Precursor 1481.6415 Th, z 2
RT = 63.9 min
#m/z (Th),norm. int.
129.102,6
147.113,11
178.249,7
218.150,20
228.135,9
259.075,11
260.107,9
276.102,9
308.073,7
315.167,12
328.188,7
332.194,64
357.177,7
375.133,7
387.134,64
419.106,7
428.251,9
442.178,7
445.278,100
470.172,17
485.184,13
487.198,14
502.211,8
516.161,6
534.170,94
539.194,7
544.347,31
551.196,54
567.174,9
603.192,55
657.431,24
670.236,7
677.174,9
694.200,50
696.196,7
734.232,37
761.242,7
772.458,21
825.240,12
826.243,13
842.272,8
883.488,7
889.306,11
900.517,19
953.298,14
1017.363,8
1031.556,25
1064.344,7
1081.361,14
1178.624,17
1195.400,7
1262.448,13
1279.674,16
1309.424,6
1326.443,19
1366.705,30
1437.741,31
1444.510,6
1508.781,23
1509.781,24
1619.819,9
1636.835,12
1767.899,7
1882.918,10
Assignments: y1 +K = 147.113 | y2 +A = 218.150 | y3 +N = 332.194 | y4 +L = 445.278 | y5 +V = 544.347 | y6 +L = 657.431 | y7 +D = 772.458 | y8 +Q = 900.517 | y9 +M = 1031.556 | y10 +F = 1178.624 | y11 +T = 1279.674 | y12 +S = 1366.705 | y13 +A = 1437.741 | y14 +A = 1508.781 | y15 +Q = 1636.835 | b2 +(-17.03)-QM(+15.99) = 259.075 | b3 +Q = 387.134 | b4 +M(+15.99) = 534.170 | b5 +C(+57.02) = 694.200 | b6 +M = 825.240 | b7 +Q = 953.298 | b8 +Q = 1081.361 | b9 +N = 1195.400 | b10 +M = 1326.443 | y1-H2O = 129.102 | y3-NH3 = 315.167 | y4-NH3 = 428.251 | y8-NH3 = 883.488 | y15-NH3 = 1619.819 | b4-CH4SO = 470.172 | b4-H2O = 516.161 | b5-NH3 = 677.174 | b6-CH4SO = 761.242 | b7-CH4SO = 889.306 | b8-CH4SO = 1017.363 | b10-CH4SO = 1262.448 | b10-NH3 = 1309.424 | internal-LN = 228.135 | internal-MQ = 260.107 | internal-M(+15.99)Q = 276.102 | internal-M(+15.99)C(+57.02) = 308.073 | internal-DLV = 328.188 | internal-QDL = 357.177 | internal-MQD = 375.133 | internal-MQQN = 502.211 | internal-QM(+15.99)C(+57.02)M = 567.174 | b6 M+1 = 826.243 | y14 M+1 = 1509.781
Rank 1: (-17.03)-QM(+15.99)QM(+15.99)C(+57.02)MQQNMQAASTFMQDLVLNAK (secure)
Modifications: cyclisation to pyroglutamate on the N-terminus, oxidation on M2, oxidation on M4 and carbamidomethylation on C5; Molecular formula: C120H196N34O41S6; Precursor mass error: +2.1 ppm; Matched intensity: 79%; Cleavages seen: 23 of 24; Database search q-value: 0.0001; Order not shown by the fragments: Q1-M2

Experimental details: Species sampled: Prevotella intermedia ATCC 25611 = DSM 20706. The sample: strain: ATCC 25611. Protein digestion was performed with trypsin. The instrument was Orbitrap Fusion Lumos.